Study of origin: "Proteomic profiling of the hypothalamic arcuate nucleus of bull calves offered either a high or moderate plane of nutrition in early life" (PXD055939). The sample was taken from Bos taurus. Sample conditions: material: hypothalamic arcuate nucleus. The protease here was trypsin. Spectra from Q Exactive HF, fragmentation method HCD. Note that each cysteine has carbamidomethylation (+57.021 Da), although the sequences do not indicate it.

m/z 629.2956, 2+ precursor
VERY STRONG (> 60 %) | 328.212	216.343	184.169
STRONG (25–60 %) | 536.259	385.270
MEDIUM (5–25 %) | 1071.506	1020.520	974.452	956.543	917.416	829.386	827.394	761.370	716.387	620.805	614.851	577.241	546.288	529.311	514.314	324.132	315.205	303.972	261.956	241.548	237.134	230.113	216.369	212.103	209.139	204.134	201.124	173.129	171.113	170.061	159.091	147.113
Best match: WPGQQDGSSPAK
Conf.: 0.99
Not ruled out: none
Calculated mass: 1256.5786 Da
Precursor error: -1.5 ppm
Bonds covered: 5 of 11
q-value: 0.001
Source protein: non-specific serine/threonine protein kinase (WNK2, E1BNH0)
Position in protein: 1681-1692
Taxon: Bos taurus
Order not fixed by the main ion series: G3-D6, G7-S9, P10-A11
Ion assignments: 147.11 y1 +K; 315.21 y3 +PA; 546.29 y6 +GSS; 974.45 y10; 1071.51 y11 +P; 536.26 y11^2+; 201.12 y2-NH3; 159.09 W immonium